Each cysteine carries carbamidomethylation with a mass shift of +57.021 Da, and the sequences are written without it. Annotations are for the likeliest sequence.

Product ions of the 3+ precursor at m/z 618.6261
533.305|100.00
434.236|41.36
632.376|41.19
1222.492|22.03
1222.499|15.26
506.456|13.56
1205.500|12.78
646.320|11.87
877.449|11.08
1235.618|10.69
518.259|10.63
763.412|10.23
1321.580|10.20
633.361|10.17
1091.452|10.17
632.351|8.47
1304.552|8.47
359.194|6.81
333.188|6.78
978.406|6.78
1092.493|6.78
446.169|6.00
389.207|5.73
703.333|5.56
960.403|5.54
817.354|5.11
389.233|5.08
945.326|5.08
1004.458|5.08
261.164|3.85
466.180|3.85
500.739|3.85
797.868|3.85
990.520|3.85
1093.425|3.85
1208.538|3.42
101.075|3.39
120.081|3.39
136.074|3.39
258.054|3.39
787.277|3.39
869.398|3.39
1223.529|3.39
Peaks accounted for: 120.081: immonium F, 261.164: b2, 333.188: y3, 359.194: VTSA internal, 434.236: y4, 518.259: b4, 533.305: y5, 632.376: y6, 646.320: b5, 703.333: b6, 763.412: y7, 877.449: y8, 960.403: b8-NH3, 1091.452: b9, 1208.538: y11, 1222.499: b10, 1304.552: b11-NH3, 1321.580: b11
Hits: {"LFQEQGNCNMVVTSAR": "99%"}
Mods: only the fixed ones | Chemical formula: C76H124N24O26S2 | Calculated mass: 1852.8560 Da | Precursor error: +0.3 ppm | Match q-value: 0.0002 | Protein: L-plastin (D915_003637, A0A4E0RUN6) | Residues: 446-461 | Order not shown by the fragments: L1-F2, Q3-E4, N7-C8, S14-R16

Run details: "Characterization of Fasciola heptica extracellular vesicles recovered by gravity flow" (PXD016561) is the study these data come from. Source species: Fasciola hepatica. Recorded for this sample: material: extracellular vesicles from excretory-secretory products; time: adult stage, 5 h culture; extract: gravity flow dialysis isolation. Digestion was done with trypsin.